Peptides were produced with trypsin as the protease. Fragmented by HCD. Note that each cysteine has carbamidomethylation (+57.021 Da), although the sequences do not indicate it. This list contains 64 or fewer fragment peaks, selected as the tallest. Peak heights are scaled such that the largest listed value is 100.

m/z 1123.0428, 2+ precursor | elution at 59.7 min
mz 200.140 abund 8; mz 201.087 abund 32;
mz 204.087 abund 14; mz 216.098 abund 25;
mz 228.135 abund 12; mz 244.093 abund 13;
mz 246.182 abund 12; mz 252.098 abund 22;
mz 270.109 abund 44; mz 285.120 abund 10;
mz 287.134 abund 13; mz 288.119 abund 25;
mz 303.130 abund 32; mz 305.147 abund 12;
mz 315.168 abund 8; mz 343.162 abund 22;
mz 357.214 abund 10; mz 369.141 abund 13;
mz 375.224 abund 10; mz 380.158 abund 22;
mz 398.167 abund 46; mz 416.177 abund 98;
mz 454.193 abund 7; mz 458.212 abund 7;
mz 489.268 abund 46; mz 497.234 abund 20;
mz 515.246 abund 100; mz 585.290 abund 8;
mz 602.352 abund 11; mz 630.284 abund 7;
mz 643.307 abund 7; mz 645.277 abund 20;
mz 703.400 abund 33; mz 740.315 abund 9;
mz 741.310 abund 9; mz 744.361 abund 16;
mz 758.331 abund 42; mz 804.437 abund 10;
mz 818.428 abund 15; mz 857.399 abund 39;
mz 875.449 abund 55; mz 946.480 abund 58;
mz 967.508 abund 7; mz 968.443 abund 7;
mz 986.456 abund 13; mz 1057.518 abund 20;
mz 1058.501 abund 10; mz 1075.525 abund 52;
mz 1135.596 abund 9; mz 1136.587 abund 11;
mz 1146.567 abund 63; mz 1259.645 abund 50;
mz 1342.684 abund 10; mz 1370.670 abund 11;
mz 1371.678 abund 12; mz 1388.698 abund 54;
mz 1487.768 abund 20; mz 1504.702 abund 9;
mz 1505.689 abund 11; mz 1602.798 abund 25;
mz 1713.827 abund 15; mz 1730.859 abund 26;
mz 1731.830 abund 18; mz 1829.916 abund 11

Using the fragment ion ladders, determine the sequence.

The precursor at m/z 1123.0428 with charge 2+ has a neutral mass of 2244.071 Da.

y series, C-terminal residue first, counted from water plus a proton (19.018):
y2 246.182: +227.164 = perhaps K + V (order unknown)
y3 375.224: +129.042 = E
y4 489.268: +114.044 = N
y5 602.352: +113.084 = L/I
y6 703.400: +101.048 = T
y7 818.428: +115.028 = D
y8 875.449: +57.021 = G
y9 946.480: +71.031 = A
y10 1075.525: +129.045 = E
y11 1146.567: +71.042 = A
y12 1259.645: +113.078 = L/I
y13 1388.698: +129.053 = E
y14 1487.768: +99.070 = V
y15 1602.798: +115.030 = D
y16 1730.859: +128.061 = Q
y17 1829.916: +99.057 = V
Delta mass, final y ion to intact peptide (MH+): 415.16 = a gap that this step does not resolve

Stepping through the b ions from the N-terminus, beginning from a proton (1.007):
b2 201.087: +200.080 = perhaps A + E (order unknown)
b3 288.119: +87.032 = S
b4 416.177: +128.058 = Q
b5 515.246: +99.069 = V
b6 643.307: +128.061 = Q
b7 758.331: +115.024 = D
b8 857.399: +99.068 = V
b9 986.456: +129.057 = E

Combined: [200.080 Da]SQVQDVELAEAGDTLNE[227.164 Da]. These steps give only the mass of each gap. Any L could be I.

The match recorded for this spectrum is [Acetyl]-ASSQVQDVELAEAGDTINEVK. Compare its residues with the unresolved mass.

200.080 = [Acetyl]-AS (calculated 200.080)
227.164 = VK (calculated 227.163)
Calculated mass 2244.076 Da; observed 2244.071 Da.

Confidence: confident
Fragment assignments:
* 515.246 = b5
* 416.177 = b4
* 1146.567 = y11
* 946.480 = y9
* 875.449 = y8
* 1388.698 = y13
* 1075.525 = y10
* 1259.645 = y12
* 398.167 = b4-H2O
* 489.268 = y4
* 270.109 = b3-H2O
* 758.331 = b7
* 857.399 = b8
* 703.400 = y6
* 303.130 = int(SSQ)
* 201.087 = b2
* 1730.859 = y16
* 1602.798 = y15
* 216.098 = int(SQ)
* 288.119 = b3
* 343.162 = int(VQD)
* 497.234 = b5-H2O
* 1057.518 = y10-H2O
* 1487.768 = y14
* 1713.827 = y16-NH3
* 818.428 = y7
* 244.093 = int(QD)
* 986.456 = b9
* 1371.678 = y13-NH3
* 228.135 = int(QV)
* 246.182 = y2
* 1829.916 = y17
* 602.352 = y5
* 357.214 = y3-H2O
* 285.120 = int(SSQ-H2O)
* 1058.501 = y10-NH3
* 375.224 = y3
* 741.310 = b7-NH3
* 740.315 = b7-H2O
* 200.140 = int(QV-CO)
* 315.168 = int(SQV)
* 968.443 = b9-H2O
* 643.307 = b6